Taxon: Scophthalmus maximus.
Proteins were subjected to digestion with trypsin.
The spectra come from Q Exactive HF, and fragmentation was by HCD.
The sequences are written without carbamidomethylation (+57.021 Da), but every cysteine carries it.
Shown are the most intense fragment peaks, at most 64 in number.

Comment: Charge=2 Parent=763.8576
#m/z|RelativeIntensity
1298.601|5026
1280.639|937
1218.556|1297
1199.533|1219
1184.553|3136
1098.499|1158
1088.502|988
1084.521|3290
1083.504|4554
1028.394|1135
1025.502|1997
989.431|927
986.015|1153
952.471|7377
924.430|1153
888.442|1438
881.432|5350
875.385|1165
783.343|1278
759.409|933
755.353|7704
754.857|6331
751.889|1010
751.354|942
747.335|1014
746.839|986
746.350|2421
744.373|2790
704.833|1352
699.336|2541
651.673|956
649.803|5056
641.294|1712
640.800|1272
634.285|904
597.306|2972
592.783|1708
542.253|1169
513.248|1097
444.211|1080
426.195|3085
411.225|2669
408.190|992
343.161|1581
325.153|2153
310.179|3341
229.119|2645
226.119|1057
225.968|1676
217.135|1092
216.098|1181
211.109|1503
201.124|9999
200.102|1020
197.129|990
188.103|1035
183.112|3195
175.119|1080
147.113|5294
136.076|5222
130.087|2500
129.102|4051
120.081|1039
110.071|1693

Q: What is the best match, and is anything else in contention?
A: EVNTMAHFWTYK
Probability correct: 99%

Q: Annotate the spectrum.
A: 110.071 -> imm(H), 120.081 -> imm(F), 129.102 -> y(1)-H2O, 130.087 -> y(1)-NH3, 136.076 -> imm(Y), 147.113 -> y(1), 188.103 -> internal-NT-CO, 201.124 -> a(2), 211.109 -> b(2)-H2O, 216.098 -> internal-NT, 229.119 -> b(2), 310.179 -> y(2), 325.153 -> b(3)-H2O, 343.161 -> b(3), 411.225 -> y(3), 426.195 -> b(4)-H2O, 444.211 -> b(4), 542.253 -> y(8) 2+, 592.783 -> y(9) 2+, 597.306 -> y(4), 640.800 -> y(10)-H2O 2+, 641.294 -> y(10)-NH3 2+, 649.803 -> y(10) 2+, 699.336 -> y(11) 2+, 744.373 -> y(5), 754.857 -> p-H2O 2+, 755.353 -> p-NH3 2+, 783.343 -> b(7), 881.432 -> y(6), 952.471 -> y(7), 1083.504 -> y(8), 1098.499 -> b(9)-H2O, 1184.553 -> y(9), 1199.533 -> b(10)-H2O, 1298.601 -> y(10)

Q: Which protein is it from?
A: Synenkephalin (F2P81_001138, A0A6A4TQH0), residues 419 to 430; the same sequence is also encoded elsewhere (other genes: 2).

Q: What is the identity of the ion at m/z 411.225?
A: The peak at m/z 411.225 is y(3): the last 3 residues (TYK), charge 1+.

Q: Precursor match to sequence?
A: The calculated m/z comes out at 763.8585, for an error of -1.1 ppm.

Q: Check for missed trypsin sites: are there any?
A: None.